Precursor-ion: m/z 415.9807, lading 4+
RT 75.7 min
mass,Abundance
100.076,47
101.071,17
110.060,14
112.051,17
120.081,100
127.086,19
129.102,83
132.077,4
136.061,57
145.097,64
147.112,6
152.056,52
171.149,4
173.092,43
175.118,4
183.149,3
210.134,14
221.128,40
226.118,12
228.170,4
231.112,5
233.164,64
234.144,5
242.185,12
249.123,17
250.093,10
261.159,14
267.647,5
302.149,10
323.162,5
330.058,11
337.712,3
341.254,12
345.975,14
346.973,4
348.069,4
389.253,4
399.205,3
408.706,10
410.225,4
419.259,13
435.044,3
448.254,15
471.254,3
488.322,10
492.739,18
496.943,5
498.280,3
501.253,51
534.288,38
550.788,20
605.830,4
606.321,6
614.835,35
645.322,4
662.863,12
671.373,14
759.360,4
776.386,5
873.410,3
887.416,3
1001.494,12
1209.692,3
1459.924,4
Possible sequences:
* ATFIKVPQNQN[Deamidated]GKSK | 99%
Modifications: deamidation on N11; Calculated mass: 1659.8944 Da; Share of listed intensity explained: 72%; From protein: Nucleolin (NCL, P19338); Protein's organism: Homo sapiens; Order taken from the database: A1-T2, N9-Q10, G12-K13
Peaks accounted for: 147.112 = y1; 234.144 = y2; 419.259 = y4; 210.134 = y4^2+; 534.288 = y5; 267.647 = y5^2+; 776.386 = y7; 302.149 = y8^3+; 1001.494 = y9; 501.253 = y9^2+; 550.788 = y10^2+; 614.835 = y11^2+; 410.225 = y11^3+; 671.373 = y12^2+; 496.943 = y13^3+; 173.092 = b2; 129.102 = y1-H2O; 645.322 = y6-NH3; 323.162 = y6-NH3^2+; 759.360 = y7-NH3; 887.416 = y8-NH3; 492.739 = y9-NH3^2+; 605.830 = y11-H2O^2+; 606.321 = y11-NH3^2+; 662.863 = y12-NH3^2+; 145.097 = a2; 221.128 = internal TF-CO; 226.118 = internal PQ; 228.170 = internal KV; 231.112 = internal TF-H2O; 233.164 = internal FI-CO; 242.185 = internal IK; 249.123 = internal TF; 261.159 = internal FI; 341.254 = internal IKV; 389.253 = internal FIK; 488.322 = internal FIKV; 101.071 = Imm-Q; 120.081 = Imm-F

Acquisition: The sample originates from Homo sapiens. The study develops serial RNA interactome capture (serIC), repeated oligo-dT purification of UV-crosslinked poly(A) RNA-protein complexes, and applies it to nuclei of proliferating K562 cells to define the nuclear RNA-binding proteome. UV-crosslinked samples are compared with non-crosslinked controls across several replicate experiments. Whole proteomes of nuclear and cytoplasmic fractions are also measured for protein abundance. Conditions of this sample: strain: K562; material: nuclei; treatment: UV crosslinking; dose: 0.4 J/cm2 UVC; extract: serial poly(A) RNA interactome capture; method: nanoLC-MS/MS Q Exactive Plus, data-dependent; fraction: unfractionated. Peptides were generated by digestion with trypsin. For these spectra the fragmentation method was HCD.